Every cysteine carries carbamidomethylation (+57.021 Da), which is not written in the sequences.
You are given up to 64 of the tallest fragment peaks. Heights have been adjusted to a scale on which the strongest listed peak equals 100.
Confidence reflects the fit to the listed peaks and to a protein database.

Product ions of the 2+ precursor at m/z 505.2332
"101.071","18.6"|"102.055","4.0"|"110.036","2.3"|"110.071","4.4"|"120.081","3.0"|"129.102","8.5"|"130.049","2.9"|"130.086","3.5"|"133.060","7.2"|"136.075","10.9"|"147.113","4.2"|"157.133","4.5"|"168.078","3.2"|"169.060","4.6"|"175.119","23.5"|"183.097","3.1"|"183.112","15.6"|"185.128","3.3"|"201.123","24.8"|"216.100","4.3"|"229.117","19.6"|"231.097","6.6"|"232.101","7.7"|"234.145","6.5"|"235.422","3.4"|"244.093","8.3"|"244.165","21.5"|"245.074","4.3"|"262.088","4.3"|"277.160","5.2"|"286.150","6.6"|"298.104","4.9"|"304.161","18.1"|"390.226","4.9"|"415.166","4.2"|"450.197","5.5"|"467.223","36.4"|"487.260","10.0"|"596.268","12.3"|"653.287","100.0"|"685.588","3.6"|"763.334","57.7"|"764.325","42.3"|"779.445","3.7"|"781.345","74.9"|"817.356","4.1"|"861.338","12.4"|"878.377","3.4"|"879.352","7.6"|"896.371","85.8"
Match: LDQGEYER
Posterior probability: 99%
Theoretical neutral mass: 1008.4512 Da; Intensity explained: 75%; Bonds covered: 7 of 7; Neutral mass: 1008.452 Da; Order not shown by the fragments: none
Peak labels:
"101.071","18.6" (Q immonium)|"102.055","4.0" (E immonium)|"110.036","2.3" (unknown)|"110.071","4.4" (unknown)|"120.081","3.0" (unknown)|"129.102","8.5" (unknown)|"130.049","2.9" (unknown)|"130.086","3.5" (unknown)|"133.060","7.2" (unknown)|"136.075","10.9" (Y immonium)|"147.113","4.2" (unknown)|"157.133","4.5" (unknown)|"168.078","3.2" (unknown)|"169.060","4.6" (unknown)|"175.119","23.5" (y1)|"183.097","3.1" (unknown)|"183.112","15.6" (unknown)|"185.128","3.3" (unknown)|"201.123","24.8" (a2)|"216.100","4.3" (unknown)|"229.117","19.6" (b2)|"231.097","6.6" (unknown)|"232.101","7.7" (unknown)|"234.145","6.5" (unknown)|"235.422","3.4" (unknown)|"244.093","8.3" (int. DQ)|"244.165","21.5" (unknown)|"245.074","4.3" (unknown)|"262.088","4.3" (unknown)|"277.160","5.2" (unknown)|"286.150","6.6" (y2-H2O)|"298.104","4.9" (unknown)|"304.161","18.1" (y2)|"390.226","4.9" (unknown)|"415.166","4.2" (unknown)|"450.197","5.5" (y3-NH3)|"467.223","36.4" (y3)|"487.260","10.0" (unknown)|"596.268","12.3" (y4)|"653.287","100.0" (y5)|"685.588","3.6" (unknown)|"763.334","57.7" (y6-H2O)|"764.325","42.3" (y6-NH3)|"779.445","3.7" (unknown)|"781.345","74.9" (y6)|"817.356","4.1" (unknown)|"861.338","12.4" (unknown)|"878.377","3.4" (unknown)|"879.352","7.6" (y7-NH3)|"896.371","85.8" (y7)

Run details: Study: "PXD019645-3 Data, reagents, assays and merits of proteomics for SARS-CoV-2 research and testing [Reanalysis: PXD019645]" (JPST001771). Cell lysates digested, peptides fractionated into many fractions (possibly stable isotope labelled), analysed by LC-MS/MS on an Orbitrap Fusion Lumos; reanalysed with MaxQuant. Recorded for this sample: material: cells. The peptides result from digestion with trypsin. Measurements were performed with Orbitrap Fusion Lumos as the instrument.